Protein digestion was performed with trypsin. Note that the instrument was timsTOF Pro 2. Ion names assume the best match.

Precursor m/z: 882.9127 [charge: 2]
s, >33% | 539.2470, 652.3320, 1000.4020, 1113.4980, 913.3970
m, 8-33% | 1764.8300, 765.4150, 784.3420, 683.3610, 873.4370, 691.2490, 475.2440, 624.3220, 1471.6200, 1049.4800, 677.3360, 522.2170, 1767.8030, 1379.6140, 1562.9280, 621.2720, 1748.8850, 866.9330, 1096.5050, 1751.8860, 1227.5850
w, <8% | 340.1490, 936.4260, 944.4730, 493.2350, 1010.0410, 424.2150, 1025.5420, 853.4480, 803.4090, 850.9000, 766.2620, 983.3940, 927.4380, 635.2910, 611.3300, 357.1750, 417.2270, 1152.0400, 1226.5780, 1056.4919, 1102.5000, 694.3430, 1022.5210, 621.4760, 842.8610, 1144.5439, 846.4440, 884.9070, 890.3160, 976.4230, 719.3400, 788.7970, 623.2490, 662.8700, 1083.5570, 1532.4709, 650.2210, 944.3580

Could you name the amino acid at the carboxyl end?
It is arginine (R).

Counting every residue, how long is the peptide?
16 amino acid residues.

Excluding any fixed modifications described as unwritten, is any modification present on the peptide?
Reportable modification: yes; cyclisation to pyroglutamate on the N-terminus and oxidation on M11.

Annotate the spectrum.
417.2270,y4
621.2720,y6
784.3420,y7
913.3970,y8
1000.4020,y9
1113.4980,y10
1226.5780,y11
424.2150,b4
539.2470,b5
652.3320,b6
765.4150,b7
1144.5439,b10
983.3940,y9-NH3
522.2170,b5-NH3
635.2910,b6-NH3
1227.5850,b11-CH4SO
1764.8300,prec
357.1750,internal LQD

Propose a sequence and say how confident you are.
(pyro)-QALQDLLSEYM(ox)GNAGR (confident, 99%)

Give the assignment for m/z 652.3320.
For m/z 652.3320, the assignment is b6: the first 6 residues (QALQDL), charge 1+.

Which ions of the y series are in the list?
y4, y6, y7, y8, y9, y10 and y11.